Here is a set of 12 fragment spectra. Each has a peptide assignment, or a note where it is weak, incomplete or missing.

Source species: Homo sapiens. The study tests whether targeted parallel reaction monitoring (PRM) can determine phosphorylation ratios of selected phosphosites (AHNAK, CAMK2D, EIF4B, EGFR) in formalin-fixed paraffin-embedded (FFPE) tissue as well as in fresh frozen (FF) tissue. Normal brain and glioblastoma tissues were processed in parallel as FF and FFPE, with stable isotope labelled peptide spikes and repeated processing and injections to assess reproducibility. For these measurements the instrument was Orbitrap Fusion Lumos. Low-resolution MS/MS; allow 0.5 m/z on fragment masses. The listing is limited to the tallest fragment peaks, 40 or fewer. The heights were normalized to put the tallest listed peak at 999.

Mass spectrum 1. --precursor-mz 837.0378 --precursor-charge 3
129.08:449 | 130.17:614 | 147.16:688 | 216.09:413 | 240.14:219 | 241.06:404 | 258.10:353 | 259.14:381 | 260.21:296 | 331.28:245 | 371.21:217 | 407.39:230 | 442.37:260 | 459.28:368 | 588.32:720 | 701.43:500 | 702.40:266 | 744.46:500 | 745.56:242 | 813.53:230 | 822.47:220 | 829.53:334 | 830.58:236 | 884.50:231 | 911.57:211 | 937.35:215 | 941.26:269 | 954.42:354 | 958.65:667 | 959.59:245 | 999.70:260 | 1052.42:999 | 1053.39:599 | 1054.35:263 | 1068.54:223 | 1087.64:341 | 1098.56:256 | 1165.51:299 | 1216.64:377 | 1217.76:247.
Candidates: {"VPGQGS(ph)SEDDLQEEEQIEQAIK": "50%", "VPGQGSS(ph)EDDLQEEEQIEQAIK": "50%"}
Peak labels, taking the likeliest candidate: 129.08: y1-H2O, 130.17: y1-NH3, 147.16: y1, 260.21: y2, 331.28: y3, 442.37: y4-NH3, 459.28: y4, 588.32: y5, 701.43: y6, 702.40: y6 isotope, 822.47: b8, 829.53: y7, 937.35: b9, 954.42: b10-H3PO4, 958.65: y8, 959.59: y8 isotope, 1052.42: b10, 1053.39: b10 isotope, 1087.64: y9, 1165.51: b11, 1216.64: y10, 1217.76: y10 isotope

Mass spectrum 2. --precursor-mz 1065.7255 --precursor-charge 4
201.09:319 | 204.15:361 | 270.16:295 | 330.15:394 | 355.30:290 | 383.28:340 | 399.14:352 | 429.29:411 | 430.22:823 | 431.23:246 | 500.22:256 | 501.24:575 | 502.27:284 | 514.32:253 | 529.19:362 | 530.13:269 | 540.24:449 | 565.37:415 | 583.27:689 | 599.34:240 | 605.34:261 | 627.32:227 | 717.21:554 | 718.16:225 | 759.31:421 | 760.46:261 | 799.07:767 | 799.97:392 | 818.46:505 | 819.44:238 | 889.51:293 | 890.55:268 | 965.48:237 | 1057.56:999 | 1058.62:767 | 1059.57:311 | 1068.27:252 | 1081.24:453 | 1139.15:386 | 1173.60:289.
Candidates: no confident match

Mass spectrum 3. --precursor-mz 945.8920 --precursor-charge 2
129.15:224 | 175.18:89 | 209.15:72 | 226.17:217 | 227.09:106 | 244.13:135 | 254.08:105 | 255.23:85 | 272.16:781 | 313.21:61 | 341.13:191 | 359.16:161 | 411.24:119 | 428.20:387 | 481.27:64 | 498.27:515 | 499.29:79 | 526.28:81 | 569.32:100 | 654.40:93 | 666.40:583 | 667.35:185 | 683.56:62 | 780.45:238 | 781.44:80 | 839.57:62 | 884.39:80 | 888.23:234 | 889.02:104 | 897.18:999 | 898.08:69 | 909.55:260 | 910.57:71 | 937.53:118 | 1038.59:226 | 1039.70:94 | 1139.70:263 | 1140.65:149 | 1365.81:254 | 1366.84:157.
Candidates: {"DKDS(ph)PETEENPAPEPR": "99%"}
Peak labels: 175.18: y1, 226.17: b2-H2O, 244.13: b2, 272.16: y2, 341.13: b3-H2O, 359.16: b3, 428.20: b4-H3PO4, 481.27: y4-NH3, 498.27: y4, 499.29: y4 isotope, 526.28: b4, 569.32: y5, 654.40: b6-H3PO4, 666.40: y6, 667.35: y6 isotope, 683.56: y12^2+, 780.45: y7, 781.44: y7 isotope, 839.57: y15-H3PO4^2+, 884.39: b8-H3PO4, 897.18: precursor-H3PO4^2+, 909.55: y8, 910.57: y8 isotope, 1038.59: y9, 1039.70: y9 isotope, 1139.70: y10, 1140.65: y10 isotope, 1365.81: y12, 1366.84: y12 isotope

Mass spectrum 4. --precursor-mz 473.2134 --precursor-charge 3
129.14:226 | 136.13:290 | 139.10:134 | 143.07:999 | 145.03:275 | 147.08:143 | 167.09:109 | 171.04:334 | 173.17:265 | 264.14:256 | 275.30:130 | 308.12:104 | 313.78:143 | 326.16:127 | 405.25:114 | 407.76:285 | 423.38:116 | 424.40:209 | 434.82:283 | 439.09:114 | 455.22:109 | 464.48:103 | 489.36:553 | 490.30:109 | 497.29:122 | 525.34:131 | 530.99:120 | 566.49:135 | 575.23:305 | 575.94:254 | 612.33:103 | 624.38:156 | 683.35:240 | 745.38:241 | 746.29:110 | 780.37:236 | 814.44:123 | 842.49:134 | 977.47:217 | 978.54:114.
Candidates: {"AVTAYS(ph)PEDEKK": "95%"}
Peak labels: 129.14: y1-H2O, 136.13: imm(Y), 143.07: a2, 147.08: y1, 171.04: b2, 275.30: y2, 407.76: y7-H3PO4^2+, 489.36: y8-H3PO4^2+, 575.23: b6-H3PO4 or y10-H3PO4^2+, 624.38: y10^2+, 745.38: y6, 746.29: y6 isotope, 814.44: y7-H3PO4, 977.47: y8-H3PO4, 978.54: y8-H3PO4 isotope

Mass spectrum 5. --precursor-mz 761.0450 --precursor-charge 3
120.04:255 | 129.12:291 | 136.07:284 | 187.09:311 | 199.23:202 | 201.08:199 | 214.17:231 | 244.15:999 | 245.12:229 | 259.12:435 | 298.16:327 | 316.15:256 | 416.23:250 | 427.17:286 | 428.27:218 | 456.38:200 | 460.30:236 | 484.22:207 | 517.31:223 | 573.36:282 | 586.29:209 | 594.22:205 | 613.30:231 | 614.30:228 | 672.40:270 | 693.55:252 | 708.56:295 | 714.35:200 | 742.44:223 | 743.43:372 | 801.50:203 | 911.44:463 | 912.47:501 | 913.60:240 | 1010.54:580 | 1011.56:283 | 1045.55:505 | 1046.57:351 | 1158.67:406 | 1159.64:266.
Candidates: {"KVSVSES(ph)NVLLDEEVLTDPK": "55%", "KVSVS(ph)ESNVLLDEEVLTDPK": "30%", "KVS(ph)VSESNVLLDEEVLTDPK": "15%"}
Peak labels, taking the likeliest candidate: 129.12: y1-H2O, 244.15: y2, 456.38: b8^2+, 460.30: y4, 573.36: y5, 613.30: b6-NH3, 672.40: y6, 801.50: y7, 911.44: b8 or b16^2+, 912.47: b9-H3PO4, 913.60: b9-H3PO4 isotope, 1010.54: b9, 1011.56: b9 isotope, 1045.55: y9, 1046.57: y9 isotope, 1158.67: y10, 1159.64: y10 isotope

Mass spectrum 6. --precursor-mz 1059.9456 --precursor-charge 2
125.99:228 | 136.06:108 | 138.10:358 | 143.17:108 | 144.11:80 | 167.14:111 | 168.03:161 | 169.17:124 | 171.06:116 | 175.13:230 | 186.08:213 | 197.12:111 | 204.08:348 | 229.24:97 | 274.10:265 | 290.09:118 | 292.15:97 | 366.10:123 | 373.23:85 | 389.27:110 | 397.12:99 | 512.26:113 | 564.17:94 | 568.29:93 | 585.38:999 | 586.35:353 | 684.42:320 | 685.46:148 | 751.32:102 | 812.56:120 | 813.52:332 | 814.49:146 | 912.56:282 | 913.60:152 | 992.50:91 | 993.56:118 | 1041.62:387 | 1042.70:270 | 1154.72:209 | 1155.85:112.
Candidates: {"AVDSS(ph)S(ph)EEIEVEVPVVDR": "75%", "AVDS(ph)SS(ph)EEIEVEVPVVDR": "10%", "AVDS(ph)S(ph)SEEIEVEVPVVDR": "10%"}
Peak labels, taking the likeliest candidate: 143.17: a2, 171.06: b2, 175.13: y1, 290.09: y2, 373.23: b4, 389.27: y3, 512.26: a5, 568.29: y5-NH3, 585.38: y5, 586.35: y5 isotope, 684.42: y6, 685.46: y6 isotope, 813.52: y7, 814.49: y7 isotope, 912.56: y8, 913.60: y8 isotope, 1041.62: y9, 1042.70: y9 isotope, 1154.72: y10, 1155.85: y10 isotope

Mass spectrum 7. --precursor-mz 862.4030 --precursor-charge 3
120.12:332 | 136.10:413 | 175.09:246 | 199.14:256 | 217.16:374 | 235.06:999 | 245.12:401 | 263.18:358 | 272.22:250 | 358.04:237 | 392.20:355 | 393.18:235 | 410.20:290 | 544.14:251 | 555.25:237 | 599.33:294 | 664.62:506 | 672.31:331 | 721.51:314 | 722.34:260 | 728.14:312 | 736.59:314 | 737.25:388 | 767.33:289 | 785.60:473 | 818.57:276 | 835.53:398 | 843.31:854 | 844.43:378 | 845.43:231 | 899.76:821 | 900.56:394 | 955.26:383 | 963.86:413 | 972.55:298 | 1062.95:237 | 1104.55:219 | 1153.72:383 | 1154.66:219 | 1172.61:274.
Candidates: {"DFT(ph)SEQIDEILQNHTEIVFAR": "50%", "DM(ox)T(ph)SEQLDEILKNHTEIVFAR": "25%", "DM(ox)TS(ph)EQLDEILKNHTEIVFAR": "15%"}
Peak labels, taking the likeliest candidate: 120.12: imm(F), 175.09: y1, 235.06: a2, 245.12: b2-H2O, 263.18: b2, 544.14: y9^2+, 664.62: y11^2+, 785.60: y13^2+, 835.53: y7, 843.31: y14^2+, 899.76: y15^2+, 963.86: y16^2+, 972.55: y8, 1062.95: y18-H2O^2+ or y18-NH3^2+

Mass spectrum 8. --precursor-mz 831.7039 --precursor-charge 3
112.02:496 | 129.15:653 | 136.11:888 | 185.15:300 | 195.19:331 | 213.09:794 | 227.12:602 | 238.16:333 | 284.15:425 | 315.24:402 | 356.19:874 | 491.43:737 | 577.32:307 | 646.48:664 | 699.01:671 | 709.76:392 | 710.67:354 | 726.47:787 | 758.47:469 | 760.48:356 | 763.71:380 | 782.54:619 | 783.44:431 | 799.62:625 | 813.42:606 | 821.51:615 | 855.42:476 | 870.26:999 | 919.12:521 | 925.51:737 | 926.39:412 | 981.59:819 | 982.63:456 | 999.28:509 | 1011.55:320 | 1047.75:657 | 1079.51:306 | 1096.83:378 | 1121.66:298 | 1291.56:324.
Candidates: {"ETAPEEPGS(ph)PAKS(ph)APASPVQSPAK": "95%"}
Peak labels: 129.15: y1-H2O, 315.24: y3, 491.43: y10^2+, 709.76: y14^2+ or y15-H3PO4^2+, 726.47: y7, 758.47: y15^2+, 813.42: y8, 870.26: y17^2+ or y18-H3PO4^2+, 919.12: y18^2+, 981.59: y10, 1047.75: y21-H3PO4^2+ or y20^2+, 1096.83: y21^2+, 1121.66: y12-H3PO4

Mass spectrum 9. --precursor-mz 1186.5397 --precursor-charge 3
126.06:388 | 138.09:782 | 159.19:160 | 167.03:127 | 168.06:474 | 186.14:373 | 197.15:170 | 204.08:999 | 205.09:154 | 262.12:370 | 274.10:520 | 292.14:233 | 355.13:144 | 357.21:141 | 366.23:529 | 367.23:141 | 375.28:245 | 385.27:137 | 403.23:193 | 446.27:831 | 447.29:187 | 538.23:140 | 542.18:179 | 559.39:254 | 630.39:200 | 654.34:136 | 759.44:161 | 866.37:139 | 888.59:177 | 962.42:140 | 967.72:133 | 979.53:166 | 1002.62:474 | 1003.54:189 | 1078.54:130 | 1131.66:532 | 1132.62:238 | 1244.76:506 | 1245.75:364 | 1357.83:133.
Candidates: {"EYQENSDIVSDS(ph)PVWQDQILENEEAIALSR": "75%", "EYQENSDIVS(ph)DSPVWQDQILENEEAIALSR": "15%"}
Peak labels, taking the likeliest candidate: 159.19: imm(W), 262.12: y2, 357.21: y3-H2O, 375.28: y3, 403.23: b3-H2O, 446.27: y4, 447.29: y4 isotope, 559.39: y5, 630.39: y6, 759.44: y7, 866.37: b7, 888.59: y8, 962.42: b8-NH3, 979.53: b8 or b16^2+, 1002.62: y9, 1003.54: y9 isotope, 1078.54: b9, 1131.66: y10, 1132.62: y10 isotope, 1244.76: y11, 1245.75: y11 isotope, 1357.83: y12

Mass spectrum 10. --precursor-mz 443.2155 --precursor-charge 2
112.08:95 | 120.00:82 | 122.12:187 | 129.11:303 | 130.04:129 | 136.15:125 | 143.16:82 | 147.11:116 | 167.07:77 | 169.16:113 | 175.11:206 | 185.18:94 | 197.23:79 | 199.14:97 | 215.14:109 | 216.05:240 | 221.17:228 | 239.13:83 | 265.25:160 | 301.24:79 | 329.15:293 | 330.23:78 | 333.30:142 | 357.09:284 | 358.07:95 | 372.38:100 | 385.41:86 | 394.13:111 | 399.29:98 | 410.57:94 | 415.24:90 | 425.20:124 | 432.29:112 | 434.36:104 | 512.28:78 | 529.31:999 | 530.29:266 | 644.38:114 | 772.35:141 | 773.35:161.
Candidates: no reliable match

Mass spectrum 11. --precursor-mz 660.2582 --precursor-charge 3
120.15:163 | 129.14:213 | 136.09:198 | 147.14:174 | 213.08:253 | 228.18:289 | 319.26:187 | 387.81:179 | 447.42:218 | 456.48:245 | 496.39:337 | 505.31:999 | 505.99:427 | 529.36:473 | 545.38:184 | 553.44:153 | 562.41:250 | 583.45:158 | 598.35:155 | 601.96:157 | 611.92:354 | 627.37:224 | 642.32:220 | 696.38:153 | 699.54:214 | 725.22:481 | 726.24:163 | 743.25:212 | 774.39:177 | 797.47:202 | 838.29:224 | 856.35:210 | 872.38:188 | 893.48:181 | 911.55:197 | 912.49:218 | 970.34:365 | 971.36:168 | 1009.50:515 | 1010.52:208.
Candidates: {"S(ph)HSS(ph)PSLNPDTS(ph)PITAK": "40%", "SHS(ph)S(ph)PSLNPDTS(ph)PITAK": "30%", "S(ph)HS(ph)SPSLNPDTS(ph)PITAK": "10%", "SHSS(ph)PS(ph)LNPDTS(ph)PITAK": "5%"}
Peak labels, taking the likeliest candidate: 129.14: y1-H2O, 147.14: y1, 319.26: y3, 496.39: y9-H2O^2+, 505.31: y9^2+, 529.36: y5, 553.44: y10-H2O^2+, 562.41: y10^2+, 598.35: y6-H3PO4, 642.32: b11^2+, 696.38: y6, 699.54: y7-H3PO4, 725.22: b6-H2O or b13-H3PO4^2+, 743.25: b6, 774.39: b13^2+, 797.47: y7, 838.29: b7-H2O or y15^2+, 856.35: b7, 872.38: b8-H3PO4 or b15-H2O^2+, 911.55: y9-H3PO4, 912.49: y8, 970.34: b8, 971.36: b8 isotope, 1009.50: y9, 1010.52: y9 isotope

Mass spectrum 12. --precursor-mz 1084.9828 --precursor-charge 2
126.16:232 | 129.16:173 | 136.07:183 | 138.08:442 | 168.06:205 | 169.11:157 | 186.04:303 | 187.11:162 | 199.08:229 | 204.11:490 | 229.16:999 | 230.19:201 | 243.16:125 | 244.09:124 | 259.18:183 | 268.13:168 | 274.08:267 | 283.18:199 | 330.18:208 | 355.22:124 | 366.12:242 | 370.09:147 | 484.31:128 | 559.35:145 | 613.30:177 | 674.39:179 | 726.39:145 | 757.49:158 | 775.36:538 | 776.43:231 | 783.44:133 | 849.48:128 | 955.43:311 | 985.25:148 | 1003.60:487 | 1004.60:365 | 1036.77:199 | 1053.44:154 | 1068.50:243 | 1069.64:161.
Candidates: {"TPS(ph)SEELGGDIPGKEFDTPL": "45%", "T(ph)PSSEELGGDIPGKEFDTPL": "35%", "TPSS(ph)EELGGDIPGKEFDTPL": "20%"}
Peak labels, taking the likeliest candidate: 199.08: b2, 229.16: y2, 268.13: b3-H3PO4, 330.18: y3, 355.22: b4-H3PO4, 366.12: b3, 484.31: b5-H3PO4, 613.30: b6-H3PO4, 726.39: b7-H3PO4, 783.44: b8-H3PO4, 849.48: y7, 955.43: b10-H3PO4, 1003.60: y9, 1004.60: y9 isotope, 1053.44: b10, 1068.50: b11-H3PO4, 1069.64: b11-H3PO4 isotope